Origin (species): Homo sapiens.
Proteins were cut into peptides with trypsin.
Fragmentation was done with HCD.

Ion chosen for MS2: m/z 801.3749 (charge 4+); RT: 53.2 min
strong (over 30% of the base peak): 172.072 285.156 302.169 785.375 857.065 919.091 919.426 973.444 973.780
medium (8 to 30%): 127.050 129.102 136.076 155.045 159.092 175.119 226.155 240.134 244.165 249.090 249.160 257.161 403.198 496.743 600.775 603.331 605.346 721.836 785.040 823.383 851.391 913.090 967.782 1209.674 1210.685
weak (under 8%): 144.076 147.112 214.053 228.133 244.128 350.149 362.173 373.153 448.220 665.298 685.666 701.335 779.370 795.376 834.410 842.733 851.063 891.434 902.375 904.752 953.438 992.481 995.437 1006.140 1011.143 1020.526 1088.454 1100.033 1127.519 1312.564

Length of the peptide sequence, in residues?
It contains 26 residues.

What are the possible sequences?
#1 GNLYWTDWNRDNPKIETSYMDGTNRR (confidence 99%)

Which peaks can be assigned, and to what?
immonium Y at 136.076 | a2+ at 144.076 | b2-NH3+ at 155.045 | immonium W at 159.092 | b2+ at 172.072 | y1+ at 175.119 | internal PK at 226.155 | internal NL at 228.133 | a3+ at 257.161 | b3+ at 285.156 | y5++ at 302.169 | internal YW at 350.149 | b4+ at 448.220 | y10++ at 600.775 | y5+ at 603.331 | y11++ at 665.298 | y6-NH3+ at 701.335 | y12++ at 721.836 | y19+++ at 785.040 | y19+++ iso1 at 785.375 | y20+++ at 823.383 | y14++ at 834.410 | y21+++ at 857.065 | y15++ at 891.434 | y22+++ at 919.091 | y22+++ iso1 at 919.426 | y23+++ at 973.444 | y23+++ iso1 at 973.780 | y8-NH3+ at 995.437 | y24+++ at 1011.143 | y11-NH3+ at 1312.564

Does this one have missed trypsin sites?
Missed sites: 3, after R10, K14 and R25.

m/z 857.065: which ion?
It is y21+++ at m/z 857.065: the last 21 residues (TDWNRDNPKIETSYMDGTNRR), charge 3+.

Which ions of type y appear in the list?
y1, y5, y10, y11, y12, y14, y15, y19, y20, y21, y22, y23 and y24.